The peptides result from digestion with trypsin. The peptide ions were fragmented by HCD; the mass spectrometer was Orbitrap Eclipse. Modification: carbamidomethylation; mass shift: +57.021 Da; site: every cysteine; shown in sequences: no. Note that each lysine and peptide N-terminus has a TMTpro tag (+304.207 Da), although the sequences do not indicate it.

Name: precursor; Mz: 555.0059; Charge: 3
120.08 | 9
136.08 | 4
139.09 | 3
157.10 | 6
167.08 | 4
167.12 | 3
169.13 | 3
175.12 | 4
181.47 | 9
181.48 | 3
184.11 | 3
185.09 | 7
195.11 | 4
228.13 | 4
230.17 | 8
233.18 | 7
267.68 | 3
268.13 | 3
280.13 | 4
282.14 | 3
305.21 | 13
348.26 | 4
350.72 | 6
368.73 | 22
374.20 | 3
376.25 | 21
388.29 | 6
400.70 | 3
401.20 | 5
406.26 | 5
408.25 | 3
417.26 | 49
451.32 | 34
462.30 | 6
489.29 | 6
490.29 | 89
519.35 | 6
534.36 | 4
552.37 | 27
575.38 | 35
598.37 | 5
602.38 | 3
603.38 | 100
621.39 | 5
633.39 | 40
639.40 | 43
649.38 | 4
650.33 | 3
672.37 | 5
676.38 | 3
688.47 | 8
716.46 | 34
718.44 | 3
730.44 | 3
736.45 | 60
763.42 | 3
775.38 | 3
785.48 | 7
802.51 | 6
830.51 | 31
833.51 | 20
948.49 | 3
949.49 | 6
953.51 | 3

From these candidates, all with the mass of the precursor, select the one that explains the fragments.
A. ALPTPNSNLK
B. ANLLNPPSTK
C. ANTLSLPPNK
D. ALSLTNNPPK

Option B, ANLLNPPSTK. The b and y ion matches total 2 for A, 12 for B, 3 for C and 2 for D.

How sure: confident
Peaks accounted for: 157.10 [int(PS-CO)]; 167.08 [int(PS-H2O)]; 167.12 [int(PP-CO)]; 185.09 [int(PS)]; 195.11 [int(PP)]; 228.13 [int(NL)]; 267.68 [y2-H2O++]; 282.14 [int(PPS)]; 305.21 [whole tag]; 348.26 [a1]; 368.73 [y4++]; 376.25 [b1]; 408.25 [y5-H2O++]; 417.26 [y5++]; 451.32 [y1]; 462.30 [a2]; 490.29 [b2]; 534.36 [y2-H2O]; 552.37 [y2]; 575.38 [a3]; 603.38 [b3]; 621.39 [y3-H2O]; 639.40 [y3]; 688.47 [a4]; 716.46 [b4]; 718.44 [y4-H2O]; 736.45 [y4]; 802.51 [a5]; 830.51 [b5]; 833.51 [y5]